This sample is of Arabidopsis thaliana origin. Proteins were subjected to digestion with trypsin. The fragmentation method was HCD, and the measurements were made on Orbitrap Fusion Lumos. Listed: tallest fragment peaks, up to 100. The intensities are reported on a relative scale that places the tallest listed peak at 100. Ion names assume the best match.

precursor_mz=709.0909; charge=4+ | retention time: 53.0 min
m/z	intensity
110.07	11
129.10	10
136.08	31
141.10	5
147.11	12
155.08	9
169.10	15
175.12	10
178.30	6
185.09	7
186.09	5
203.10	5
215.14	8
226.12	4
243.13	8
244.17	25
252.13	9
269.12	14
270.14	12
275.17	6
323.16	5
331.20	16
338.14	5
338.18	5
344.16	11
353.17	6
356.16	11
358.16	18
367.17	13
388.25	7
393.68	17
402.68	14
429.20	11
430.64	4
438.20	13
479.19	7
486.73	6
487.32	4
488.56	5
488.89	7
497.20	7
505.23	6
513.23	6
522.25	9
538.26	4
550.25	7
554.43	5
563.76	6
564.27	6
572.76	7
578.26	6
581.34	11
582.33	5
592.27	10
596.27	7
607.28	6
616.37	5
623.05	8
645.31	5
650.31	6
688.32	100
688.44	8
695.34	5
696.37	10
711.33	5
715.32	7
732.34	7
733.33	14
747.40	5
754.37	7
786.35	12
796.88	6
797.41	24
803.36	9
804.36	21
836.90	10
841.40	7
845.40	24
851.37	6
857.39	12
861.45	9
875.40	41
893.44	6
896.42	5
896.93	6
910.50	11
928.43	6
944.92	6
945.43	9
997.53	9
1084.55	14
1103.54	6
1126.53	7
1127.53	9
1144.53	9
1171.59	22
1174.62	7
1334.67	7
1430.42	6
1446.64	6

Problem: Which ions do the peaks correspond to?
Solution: 147.11 y1 +K, 244.17 y2 +P, 331.20 y3 +S, 581.34 y5 +HL, 696.37 y6 +D, 797.41 y7 +T, 910.50 y8 +I, 997.53 y9 +S, 1084.55 y10 +S, 1171.59 y11 +S, 1334.67 y12 +Y, 796.88 y15^2 +GNS, 845.40 y16^2 +P, 497.20 b4, 596.27 b5 +V, 733.33 b6 +H, 367.17 b6^2, 804.36 b7 +A, 402.68 b7^2, 875.40 b8 +A, 438.20 b8^2, 486.73 b9^2 +P, 522.25 b10^2 +A, 1144.53 b11 +T, 572.76 b11^2, 896.42 b26^3, 129.10 y1-H2O, 836.90 y16-NH3^2, 479.19 b4-H2O, 578.26 b5-H2O, 715.32 b6-H2O, 358.16 b6-H2O^2, 786.35 b7-H2O, 393.68 b7-H2O^2, 857.39 b8-H2O, 429.20 b8-H2O^2, 513.23 b10-H2O^2, 1126.53 b11-H2O, 563.76 b11-H2O^2, 203.10 a2, 141.10 AP-CO internal, 155.08 PG internal, 169.10 AP internal, 185.09 SP internal, 215.14 IT internal, 252.13 PAT-H2O internal, 269.12 PGN internal, 270.14 PAT internal, 338.18 HLS internal, 356.16 PGNS internal, 538.26 PATPGN internal, 110.07 H immonium, 136.08 Y immonium, 564.27 b11-H2O^2 M+1, 1127.53 b11-H2O M+1

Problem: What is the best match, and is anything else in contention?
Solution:
* ETHEVHAAPATPGNSYSSSITDHLSPK [99%]

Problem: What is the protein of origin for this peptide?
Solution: Calmodulin-binding transcription activator 5 (CAMTA5, O23463), residues 144 to 170; it is shared, with other genes numbering 2.

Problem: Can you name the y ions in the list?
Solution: y1, y2, y3, y5, y6, y7, y8, y9, y10, y11, y12, y15 and y16.